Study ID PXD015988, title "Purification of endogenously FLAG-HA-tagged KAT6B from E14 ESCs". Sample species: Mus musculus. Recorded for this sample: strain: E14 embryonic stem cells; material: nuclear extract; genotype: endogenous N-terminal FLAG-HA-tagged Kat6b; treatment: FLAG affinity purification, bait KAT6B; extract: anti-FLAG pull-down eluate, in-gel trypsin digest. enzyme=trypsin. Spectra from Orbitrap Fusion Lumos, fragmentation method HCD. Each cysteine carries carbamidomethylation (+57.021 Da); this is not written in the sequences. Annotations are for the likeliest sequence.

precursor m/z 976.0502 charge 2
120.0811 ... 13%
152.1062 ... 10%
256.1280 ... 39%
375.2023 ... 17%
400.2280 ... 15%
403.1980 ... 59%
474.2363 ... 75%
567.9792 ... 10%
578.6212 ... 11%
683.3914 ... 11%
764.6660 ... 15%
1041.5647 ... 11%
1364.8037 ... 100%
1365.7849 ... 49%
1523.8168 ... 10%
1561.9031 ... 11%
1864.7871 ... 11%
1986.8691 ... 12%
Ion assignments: [(400.2280, "y3 +PQR"), (1041.5647, "y9"), (1364.8037, "y12 +PIL"), (256.1280, "b3 +(+26)-TGA"), (403.1980, "b4 +F"), (474.2363, "b5 +A"), (375.2023, "a4"), (120.0811, "immonium F")]
What it could be:
  (+26)-TGAFALPILNALLETPQR (prob. 0.40)
  something unlisted (prob. 0.60)
Precursor neutral mass: 1950.086 Da